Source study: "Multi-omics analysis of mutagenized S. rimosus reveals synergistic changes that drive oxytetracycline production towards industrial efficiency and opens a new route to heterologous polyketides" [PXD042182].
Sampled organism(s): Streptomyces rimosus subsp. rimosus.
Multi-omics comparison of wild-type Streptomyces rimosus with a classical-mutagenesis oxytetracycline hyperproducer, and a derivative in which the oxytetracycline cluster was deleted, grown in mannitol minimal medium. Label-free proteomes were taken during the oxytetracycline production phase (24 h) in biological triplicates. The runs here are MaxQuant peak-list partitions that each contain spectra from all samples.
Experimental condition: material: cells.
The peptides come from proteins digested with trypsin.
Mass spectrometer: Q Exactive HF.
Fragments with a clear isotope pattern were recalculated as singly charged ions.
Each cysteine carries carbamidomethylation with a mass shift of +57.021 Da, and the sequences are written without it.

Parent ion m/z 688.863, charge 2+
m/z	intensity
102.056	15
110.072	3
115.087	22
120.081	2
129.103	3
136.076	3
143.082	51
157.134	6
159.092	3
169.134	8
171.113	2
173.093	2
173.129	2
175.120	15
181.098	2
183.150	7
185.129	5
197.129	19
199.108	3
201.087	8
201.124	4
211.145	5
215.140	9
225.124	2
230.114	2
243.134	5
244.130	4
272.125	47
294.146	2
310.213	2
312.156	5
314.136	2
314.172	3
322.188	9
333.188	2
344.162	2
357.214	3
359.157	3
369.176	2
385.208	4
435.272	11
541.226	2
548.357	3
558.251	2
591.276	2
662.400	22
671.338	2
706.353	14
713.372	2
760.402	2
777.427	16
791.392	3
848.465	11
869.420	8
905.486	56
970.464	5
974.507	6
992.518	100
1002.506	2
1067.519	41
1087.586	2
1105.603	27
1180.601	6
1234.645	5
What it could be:
#1 AAELSGADNILFR | very strong
Modified residues: none; Chemical formula: C60H97N17O20; Theoretical neutral mass: 1375.7096 Da; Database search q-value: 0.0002; Protein: 2,3,4,5-tetrahydropyridine-2,6-dicarboxylate N-succinyltransferase (dapD, A0ABY3Z979); Residues: 301-313; Organism: Streptomyces rimosus; Residues the ladder does not order: none
Matched peaks: 102.06 is E immonium; 115.09 is a2; 120.08 is F immonium; 143.08 is b2; 173.09 is internal-AE-28; 173.13 is internal-LS-28; 175.12 is y1; 201.09 is internal-AE; 201.12 is internal-LS; 215.14 is internal-EL-28; 225.12 is internal-EL-18; 243.13 is internal-EL; 244.13 is a3; 272.13 is b3; 314.17 is internal-AEL; 322.19 is y2; 357.21 is a4; 385.21 is b4; 435.27 is y3; 548.36 is y4; 662.40 is y5; 760.40 is y6-17; 777.43 is y6; 848.47 is y7; 905.49 is y8; 974.51 is y9-18; 992.52 is y9; 1087.59 is y10-18; 1105.60 is y10; 1234.65 is y11